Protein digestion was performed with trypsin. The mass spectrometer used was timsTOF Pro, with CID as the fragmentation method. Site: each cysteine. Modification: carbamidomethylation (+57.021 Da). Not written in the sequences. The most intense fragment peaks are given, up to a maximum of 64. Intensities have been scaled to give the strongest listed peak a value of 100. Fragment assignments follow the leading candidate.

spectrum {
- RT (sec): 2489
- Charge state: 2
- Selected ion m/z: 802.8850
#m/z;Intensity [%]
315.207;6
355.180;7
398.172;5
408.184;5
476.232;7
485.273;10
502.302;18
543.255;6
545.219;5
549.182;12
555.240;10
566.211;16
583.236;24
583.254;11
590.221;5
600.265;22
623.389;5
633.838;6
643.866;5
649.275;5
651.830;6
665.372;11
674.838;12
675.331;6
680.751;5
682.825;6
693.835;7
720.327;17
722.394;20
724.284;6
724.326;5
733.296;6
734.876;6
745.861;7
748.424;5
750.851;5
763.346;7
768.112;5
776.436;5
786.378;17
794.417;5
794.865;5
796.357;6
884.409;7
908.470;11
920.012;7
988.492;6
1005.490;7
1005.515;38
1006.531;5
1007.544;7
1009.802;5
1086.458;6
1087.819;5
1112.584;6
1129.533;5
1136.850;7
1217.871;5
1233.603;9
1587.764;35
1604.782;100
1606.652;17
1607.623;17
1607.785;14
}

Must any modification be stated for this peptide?
No, none.

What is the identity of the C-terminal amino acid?
L/I (leucine or isoleucine).

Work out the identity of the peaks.
y(4) (502.302) | y(5) (665.372) | y(6) (722.394) | y(7) (908.470) | y(8) (1005.515) | y(10) (1233.603) | b(5) (600.265) | y(4)-NH3 (485.273) | y(8)-NH3 (988.492) | b(5)-NH3 (583.236) | b(9)-NH3 (1086.458) | parent (1604.782)

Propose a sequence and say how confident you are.
WANNNPWGYQNKL - 0.99

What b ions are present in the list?
b5.